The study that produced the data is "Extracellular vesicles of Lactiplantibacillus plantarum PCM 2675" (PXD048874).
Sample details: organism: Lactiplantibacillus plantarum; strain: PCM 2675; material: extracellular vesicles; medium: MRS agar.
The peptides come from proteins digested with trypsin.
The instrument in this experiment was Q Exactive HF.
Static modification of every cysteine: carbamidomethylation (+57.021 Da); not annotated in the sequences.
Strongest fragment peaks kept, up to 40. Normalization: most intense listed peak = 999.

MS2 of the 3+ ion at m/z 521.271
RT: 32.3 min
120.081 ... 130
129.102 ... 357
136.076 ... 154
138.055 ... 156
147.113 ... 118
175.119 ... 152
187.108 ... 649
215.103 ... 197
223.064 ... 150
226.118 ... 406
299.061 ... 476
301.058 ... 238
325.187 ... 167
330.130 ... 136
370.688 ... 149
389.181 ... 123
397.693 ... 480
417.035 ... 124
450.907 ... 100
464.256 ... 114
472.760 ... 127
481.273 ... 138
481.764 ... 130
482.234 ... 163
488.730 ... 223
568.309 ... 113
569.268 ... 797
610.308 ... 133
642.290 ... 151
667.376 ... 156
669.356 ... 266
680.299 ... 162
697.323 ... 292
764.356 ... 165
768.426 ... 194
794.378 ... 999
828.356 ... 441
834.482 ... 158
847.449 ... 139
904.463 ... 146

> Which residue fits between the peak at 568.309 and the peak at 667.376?
A difference of 99.067 is observed; it matches valine (V), residue mass 99.068.

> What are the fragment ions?
y7+ (794.378), y5+ (569.268), a2+ (187.108), y7++ (397.693), internal PQ (226.118), y6+ (697.323), b2+ (215.103), b7+ (768.426), b3-H2O+ (325.187), y4+ (482.234), y6-NH3+ (680.299), b6+ (667.376), immonium Y (136.076), y1+ (175.119), y11++ (610.308), y7-NH3++ (389.181), b5+ (568.309)

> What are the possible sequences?
VDKPQVTPQSGSYR (confidence 99%)

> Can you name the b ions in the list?
b2, b5, b6 and b7.

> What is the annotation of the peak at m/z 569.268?
m/z 569.268 is y5+: the last 5 residues (SGSYR), charge 1+.